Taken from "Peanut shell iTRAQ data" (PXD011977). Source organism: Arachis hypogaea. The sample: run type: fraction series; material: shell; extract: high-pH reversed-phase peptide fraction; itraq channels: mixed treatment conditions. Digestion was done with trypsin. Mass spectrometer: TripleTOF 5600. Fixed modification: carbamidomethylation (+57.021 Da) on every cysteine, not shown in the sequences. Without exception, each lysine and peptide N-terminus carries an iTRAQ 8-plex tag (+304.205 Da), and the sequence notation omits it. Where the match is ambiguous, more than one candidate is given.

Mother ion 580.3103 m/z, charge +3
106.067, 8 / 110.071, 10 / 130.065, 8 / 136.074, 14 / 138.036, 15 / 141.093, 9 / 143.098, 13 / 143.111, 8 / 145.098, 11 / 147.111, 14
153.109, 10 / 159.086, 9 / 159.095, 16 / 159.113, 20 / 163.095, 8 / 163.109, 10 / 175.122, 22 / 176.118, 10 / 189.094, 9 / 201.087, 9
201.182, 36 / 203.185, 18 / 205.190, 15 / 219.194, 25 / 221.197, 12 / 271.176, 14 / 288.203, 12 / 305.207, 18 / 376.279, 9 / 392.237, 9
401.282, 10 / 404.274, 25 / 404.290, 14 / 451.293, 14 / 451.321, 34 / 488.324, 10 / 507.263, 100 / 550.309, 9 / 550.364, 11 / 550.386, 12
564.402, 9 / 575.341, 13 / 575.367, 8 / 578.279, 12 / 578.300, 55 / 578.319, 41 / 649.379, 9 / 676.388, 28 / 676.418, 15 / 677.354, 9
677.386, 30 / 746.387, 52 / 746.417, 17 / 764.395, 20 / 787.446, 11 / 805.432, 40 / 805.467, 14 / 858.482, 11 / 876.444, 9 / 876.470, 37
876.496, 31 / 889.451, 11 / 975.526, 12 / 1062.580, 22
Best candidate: SDAVSVAETSSILR
Confidence in the match: confident
Modifications: only the fixed ones | Elemental formula: C66[13C]7H127N20[15N]O27 | Theoretical neutral mass: 1737.9415 Da | Precursor mass error: -18.7 ppm | Matched intensity: 48% | Backbone bonds with an ion: 13 of 13 | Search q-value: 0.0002 | Protein's organism: Arachis hypogaea | Precursor neutral mass: 1737.909 Da | Order not shown by the fragments: none
Fragment assignments: y1 175.12, internal AE 201.09, y2-NH3 271.18, y2 288.20, cleaved tag 305.21, b1 392.24, y3 401.28, y4 488.32, b2 507.26, a3 550.31, y5 575.34, b3 578.30, a4 649.38, y6 676.39, b4 677.39, b5-H2O 746.39, b5 764.40, y7-H2O 787.45, y7 805.43, y8-H2O 858.48, y8 876.47, y9 975.53, y10 1062.58